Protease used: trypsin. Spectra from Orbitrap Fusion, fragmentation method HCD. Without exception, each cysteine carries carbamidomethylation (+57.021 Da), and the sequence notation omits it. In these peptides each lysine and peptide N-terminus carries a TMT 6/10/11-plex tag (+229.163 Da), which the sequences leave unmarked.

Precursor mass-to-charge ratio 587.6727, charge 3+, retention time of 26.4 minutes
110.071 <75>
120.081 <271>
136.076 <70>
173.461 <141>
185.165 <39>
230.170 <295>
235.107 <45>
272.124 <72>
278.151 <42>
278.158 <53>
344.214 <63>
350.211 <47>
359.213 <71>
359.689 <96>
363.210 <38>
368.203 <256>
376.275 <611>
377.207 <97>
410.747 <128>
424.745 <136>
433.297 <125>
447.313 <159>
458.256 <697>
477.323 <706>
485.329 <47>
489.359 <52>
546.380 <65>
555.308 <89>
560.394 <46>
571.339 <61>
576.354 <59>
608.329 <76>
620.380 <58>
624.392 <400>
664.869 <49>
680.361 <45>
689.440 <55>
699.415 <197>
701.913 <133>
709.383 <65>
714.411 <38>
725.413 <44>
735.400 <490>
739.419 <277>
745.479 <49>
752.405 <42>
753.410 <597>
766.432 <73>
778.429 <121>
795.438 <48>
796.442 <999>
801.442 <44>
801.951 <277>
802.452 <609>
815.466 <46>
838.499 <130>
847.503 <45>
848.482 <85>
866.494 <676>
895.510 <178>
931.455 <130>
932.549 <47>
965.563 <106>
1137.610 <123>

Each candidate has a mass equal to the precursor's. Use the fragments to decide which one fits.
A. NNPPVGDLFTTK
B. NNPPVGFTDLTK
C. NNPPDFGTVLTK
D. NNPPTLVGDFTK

Which one? D, NNPPTLVGDFTK.

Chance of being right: 0.99
Peak annotations: 796.44: y5 | 477.32: y2 | 458.26: b2 | 866.49: b6 | 376.28: y1 | 753.41: b5 | 735.40: b5-H2O | 624.39: y3 | 230.17: cleaved tag | 739.42: y4 | 120.08: immonium F | 895.51: y6 | 838.50: a6 | 1137.61: b9 | 778.43: y5-H2O | 965.56: b7 | 555.31: b3 | 848.48: b6-H2O | 272.12: internal-VGD | 344.21: b1 | 725.41: a5